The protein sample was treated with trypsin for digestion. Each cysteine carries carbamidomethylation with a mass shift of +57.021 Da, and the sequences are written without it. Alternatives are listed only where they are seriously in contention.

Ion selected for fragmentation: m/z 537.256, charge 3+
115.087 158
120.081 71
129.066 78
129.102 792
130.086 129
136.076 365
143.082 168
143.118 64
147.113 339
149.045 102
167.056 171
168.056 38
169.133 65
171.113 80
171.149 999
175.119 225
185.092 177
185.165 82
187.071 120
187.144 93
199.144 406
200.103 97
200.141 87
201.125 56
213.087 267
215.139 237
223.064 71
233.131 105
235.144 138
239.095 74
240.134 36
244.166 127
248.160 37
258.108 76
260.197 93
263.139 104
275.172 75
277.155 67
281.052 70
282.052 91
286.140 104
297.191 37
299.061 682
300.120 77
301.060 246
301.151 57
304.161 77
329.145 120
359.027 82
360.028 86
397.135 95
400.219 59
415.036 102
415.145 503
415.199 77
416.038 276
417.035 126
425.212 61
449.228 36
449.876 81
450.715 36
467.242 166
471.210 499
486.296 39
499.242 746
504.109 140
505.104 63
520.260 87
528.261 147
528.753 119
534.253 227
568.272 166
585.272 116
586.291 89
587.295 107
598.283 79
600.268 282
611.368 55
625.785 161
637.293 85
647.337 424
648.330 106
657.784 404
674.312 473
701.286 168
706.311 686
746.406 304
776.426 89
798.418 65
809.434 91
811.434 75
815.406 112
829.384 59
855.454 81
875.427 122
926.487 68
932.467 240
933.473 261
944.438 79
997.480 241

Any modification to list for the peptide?
Yes, the peptide is modified: oxidation on M11.

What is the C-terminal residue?
R = arginine.

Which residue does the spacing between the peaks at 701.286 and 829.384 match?
With a residue mass of 128.095, lysine (K) matches the gap of 128.098.

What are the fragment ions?
y1 175.12, y3 425.21, y5 701.29, y6 829.38, y6++ 415.20, y7++ 450.72, y8 997.48, y8++ 499.24, y10++ 600.27, y11++ 657.78, y12++ 706.31, y12+++ 471.21, b2 199.14, y5-CH4SO 637.29, y8-CH4SO 933.47, y8-CH4SO++ 467.24, y10-CH4SO++ 568.27, y11-CH4SO++ 625.79, y12-CH4SO++ 674.31, a2 171.15, internal-PAK 297.19, internal-PDS 300.12, internal-PDSD 415.15, immonium Y 136.08

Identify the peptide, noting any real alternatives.
VVPDSDPAKEM(ox)YSR
Confidence: confident